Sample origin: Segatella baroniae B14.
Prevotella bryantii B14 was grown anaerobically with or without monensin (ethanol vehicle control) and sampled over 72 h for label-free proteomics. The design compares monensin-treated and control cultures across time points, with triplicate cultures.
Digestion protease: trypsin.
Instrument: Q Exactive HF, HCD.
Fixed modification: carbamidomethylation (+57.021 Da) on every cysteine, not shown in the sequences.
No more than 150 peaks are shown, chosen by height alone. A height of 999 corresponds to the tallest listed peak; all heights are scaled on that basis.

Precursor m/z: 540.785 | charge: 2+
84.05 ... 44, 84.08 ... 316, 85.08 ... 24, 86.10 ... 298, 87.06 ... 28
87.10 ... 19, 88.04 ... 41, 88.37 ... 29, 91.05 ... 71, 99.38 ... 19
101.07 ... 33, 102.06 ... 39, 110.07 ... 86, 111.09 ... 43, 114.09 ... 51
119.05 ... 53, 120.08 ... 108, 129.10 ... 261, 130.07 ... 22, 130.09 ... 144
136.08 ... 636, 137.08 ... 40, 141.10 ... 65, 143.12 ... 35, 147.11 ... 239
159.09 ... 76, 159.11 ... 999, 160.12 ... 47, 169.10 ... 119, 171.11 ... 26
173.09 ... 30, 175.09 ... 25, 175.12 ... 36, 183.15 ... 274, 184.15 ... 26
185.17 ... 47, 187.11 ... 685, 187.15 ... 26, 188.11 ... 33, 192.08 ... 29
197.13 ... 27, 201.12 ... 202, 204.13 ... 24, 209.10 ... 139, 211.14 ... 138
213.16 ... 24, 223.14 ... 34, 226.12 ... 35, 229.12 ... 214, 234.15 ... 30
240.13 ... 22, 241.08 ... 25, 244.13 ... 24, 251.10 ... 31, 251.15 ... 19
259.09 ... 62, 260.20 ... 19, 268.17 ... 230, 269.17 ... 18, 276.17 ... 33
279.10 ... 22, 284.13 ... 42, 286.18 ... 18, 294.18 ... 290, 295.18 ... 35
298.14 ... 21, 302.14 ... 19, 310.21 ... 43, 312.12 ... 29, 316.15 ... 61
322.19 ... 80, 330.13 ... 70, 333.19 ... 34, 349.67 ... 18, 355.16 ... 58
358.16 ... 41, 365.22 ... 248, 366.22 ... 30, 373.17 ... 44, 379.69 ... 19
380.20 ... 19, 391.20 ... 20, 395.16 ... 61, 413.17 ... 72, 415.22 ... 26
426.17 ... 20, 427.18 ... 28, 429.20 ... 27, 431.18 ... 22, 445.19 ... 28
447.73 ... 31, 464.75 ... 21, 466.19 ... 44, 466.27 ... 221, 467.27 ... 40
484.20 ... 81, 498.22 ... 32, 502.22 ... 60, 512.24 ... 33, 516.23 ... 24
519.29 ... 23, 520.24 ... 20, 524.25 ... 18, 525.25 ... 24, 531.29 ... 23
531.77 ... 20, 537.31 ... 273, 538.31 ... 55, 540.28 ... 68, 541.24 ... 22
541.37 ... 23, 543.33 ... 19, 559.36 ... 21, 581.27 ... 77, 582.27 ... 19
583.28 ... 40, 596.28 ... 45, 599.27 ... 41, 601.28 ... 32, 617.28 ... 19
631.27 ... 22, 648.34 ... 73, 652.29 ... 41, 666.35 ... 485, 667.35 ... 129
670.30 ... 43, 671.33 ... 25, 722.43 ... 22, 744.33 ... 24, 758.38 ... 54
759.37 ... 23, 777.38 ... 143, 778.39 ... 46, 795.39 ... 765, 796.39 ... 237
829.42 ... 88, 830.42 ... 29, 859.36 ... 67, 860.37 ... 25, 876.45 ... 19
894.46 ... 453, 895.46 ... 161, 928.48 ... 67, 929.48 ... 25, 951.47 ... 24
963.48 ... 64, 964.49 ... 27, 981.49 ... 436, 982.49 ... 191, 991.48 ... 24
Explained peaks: 84.05 (immonium E-H2O); 84.08 (immonium K-NH3); 85.08 (immonium K-NH3 M+1); 102.06 (immonium E); 120.08 (immonium F); 129.10 (y1-H2O); 130.09 (y1-NH3); 147.11 (y1); 159.11 (a2); 160.12 (a2 M+1); 169.10 (b2-H2O); 173.09 (int. AT); 187.11 (b2); 188.11 (b2 M+1); 201.12 (int. VE-CO); 226.12 (int. ATA-H2O); 229.12 (int. VE); 241.08 (int. EE-H2O); 244.13 (int. ATA); 259.09 (int. EE); 268.17 (b3-H2O); 269.17 (b3-H2O M+1); 276.17 (y2-H2O); 284.13 (int. EAT-H2O); 286.18 (b3); 294.18 (y2); 295.18 (y2 M+1); 298.14 (int. SVE-H2O); 302.14 (int. EAT); 312.12 (int. EEA-H2O); 316.15 (int. SVE); 330.13 (int. EEA); 358.16 (int. VEE); 365.22 (y3); 366.22 (y3 M+1); 373.17 (int. EATA); 415.22 (b4); 431.18 (int. EEAT); 445.19 (int. SVEE); 447.73 (y8^2); 466.27 (y4); 467.27 (y4 M+1); 519.29 (y5-H2O); 531.77 (prec-H2O^2); 537.31 (y5); 538.31 (y5 M+1); 648.34 (y6-H2O); 666.35 (y6); 667.35 (y6 M+1); 777.38 (y7-H2O); 778.39 (y7-H2O M+1); 795.39 (y7); 796.39 (y7 M+1); 876.45 (y8-H2O); 894.46 (y8); 895.46 (y8 M+1); 963.48 (y9-H2O); 981.49 (y9); 982.49 (y9 M+1)
Peptide: VSVEEATAFK - high
Modifications: none
Bond coverage: 9 of 9
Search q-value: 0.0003
From protein: Putative oxaloacetate decarboxylase (PBR_1818, D8DUR7)
Species: Segatella baroniae
Observed mass: 1079.555 Da
Order not shown by the fragments: none